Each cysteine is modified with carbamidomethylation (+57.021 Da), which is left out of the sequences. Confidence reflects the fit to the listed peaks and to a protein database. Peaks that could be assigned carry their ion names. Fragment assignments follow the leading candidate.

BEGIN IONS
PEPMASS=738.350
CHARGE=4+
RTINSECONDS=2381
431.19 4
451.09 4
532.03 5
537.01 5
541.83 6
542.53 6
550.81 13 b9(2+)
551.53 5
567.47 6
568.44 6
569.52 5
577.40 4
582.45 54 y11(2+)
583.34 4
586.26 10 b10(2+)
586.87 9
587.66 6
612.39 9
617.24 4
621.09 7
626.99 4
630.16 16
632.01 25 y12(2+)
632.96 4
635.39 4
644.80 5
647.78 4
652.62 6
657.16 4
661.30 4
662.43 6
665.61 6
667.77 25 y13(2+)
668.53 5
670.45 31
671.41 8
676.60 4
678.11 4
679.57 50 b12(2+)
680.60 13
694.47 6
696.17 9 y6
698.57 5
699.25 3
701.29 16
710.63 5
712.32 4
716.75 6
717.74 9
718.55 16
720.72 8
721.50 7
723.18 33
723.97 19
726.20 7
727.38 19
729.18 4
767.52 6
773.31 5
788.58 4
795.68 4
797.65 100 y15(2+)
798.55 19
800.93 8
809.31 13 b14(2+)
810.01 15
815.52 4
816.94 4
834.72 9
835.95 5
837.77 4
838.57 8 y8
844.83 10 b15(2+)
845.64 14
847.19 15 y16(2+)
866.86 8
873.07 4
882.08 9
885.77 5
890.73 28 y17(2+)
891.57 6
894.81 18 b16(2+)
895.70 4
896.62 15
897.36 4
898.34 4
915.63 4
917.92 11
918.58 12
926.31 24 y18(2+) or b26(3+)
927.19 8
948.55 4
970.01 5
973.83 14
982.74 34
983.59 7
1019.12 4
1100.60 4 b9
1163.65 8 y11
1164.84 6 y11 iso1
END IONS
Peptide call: FCHKDPDTVASVMEAVPIDAAEPTHGR
ID confidence: 0.99
PTMs: only the fixed ones
Chemical formula: C126H196N36O42S2
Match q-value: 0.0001
Protein: Mitochondrial RNA binding complex 1 subunit (27H14.10, Q585T1)
Position in protein: 53-79
Organism: Trypanosoma brucei
Residues the ladder does not order: F1-V9, M13-E14, P17-D19, E22-R27

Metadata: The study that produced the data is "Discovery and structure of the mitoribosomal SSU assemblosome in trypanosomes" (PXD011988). The specimen is from Trypanosoma brucei brucei TREU927. Affinity-purified small subunit assembly intermediate of the Trypanosoma brucei mitochondrial ribosome was analysed by LC-MS/MS to inventory mitoribosomal proteins and maturation factors. The inventory supported a cryo-EM structure. No comparison groups are designed. Reduction (TCEP), alkylation (iodoacetamide), Lys-C and trypsin digestion, Sep-Pak tC18 cleanup; LC-MS/MS on LTQ Orbitrap Elite, 120,000 resolution MS1, ion trap fragmentation. Experimental condition: strain: TREU927; material: affinity-purified mitoribosomal small subunit assembly intermediate. The protein sample was treated with trypsin for digestion. The data come from LTQ Orbitrap Elite. Fragment tolerance: 0.5 m/z.